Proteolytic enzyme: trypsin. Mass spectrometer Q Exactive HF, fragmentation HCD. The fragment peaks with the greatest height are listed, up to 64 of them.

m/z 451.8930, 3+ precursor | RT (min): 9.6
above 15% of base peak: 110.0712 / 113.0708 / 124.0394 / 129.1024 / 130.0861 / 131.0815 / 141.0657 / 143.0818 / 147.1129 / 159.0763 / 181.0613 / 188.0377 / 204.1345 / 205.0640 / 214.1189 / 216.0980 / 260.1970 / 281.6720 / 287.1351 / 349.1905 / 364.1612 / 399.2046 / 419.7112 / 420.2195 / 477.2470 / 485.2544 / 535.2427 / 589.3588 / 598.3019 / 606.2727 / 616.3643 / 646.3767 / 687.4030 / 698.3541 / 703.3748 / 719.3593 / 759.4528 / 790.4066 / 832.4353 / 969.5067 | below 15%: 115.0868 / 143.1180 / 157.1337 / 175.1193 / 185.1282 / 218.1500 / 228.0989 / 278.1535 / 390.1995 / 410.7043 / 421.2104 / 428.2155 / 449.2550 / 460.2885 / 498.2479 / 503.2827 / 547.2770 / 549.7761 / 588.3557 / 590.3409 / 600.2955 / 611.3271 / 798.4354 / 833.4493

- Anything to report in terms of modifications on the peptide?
  No, there is none to report.

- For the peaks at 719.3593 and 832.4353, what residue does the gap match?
  The distance between the peaks is 113.0760, which fits the residue mass of leucine or isoleucine (L/I), 113.0841.

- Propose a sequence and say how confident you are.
  1. ASPEHIISEGEGK (99%)

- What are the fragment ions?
  110.0712 [imm. H], 129.1024 [y1-H2O], 130.0861 [y1-NH3], 131.0815 [a2], 141.0657 [b2-H2O], 147.1129 [y1], 159.0763 [b2], 204.1345 [y2], 364.1612 [int. PEH], 390.1995 [y4], 399.2046 [y11^3], 428.2155 [y12^3], 477.2470 [int. PEHI], 485.2544 [y9^2], 549.7761 [y10^2], 598.3019 [y11^2], 606.2727 [y6], 719.3593 [y7], 832.4353 [y8], 969.5067 [y9]
Probable second peptide in the scan: SQAIQDLK, charge 2, m/z 451.75; its peaks: 216.0980 [b2], 260.1970 [y2], 287.1351 [b3], 503.2827 [y4], 616.3643 [y5], 687.4030 [y6]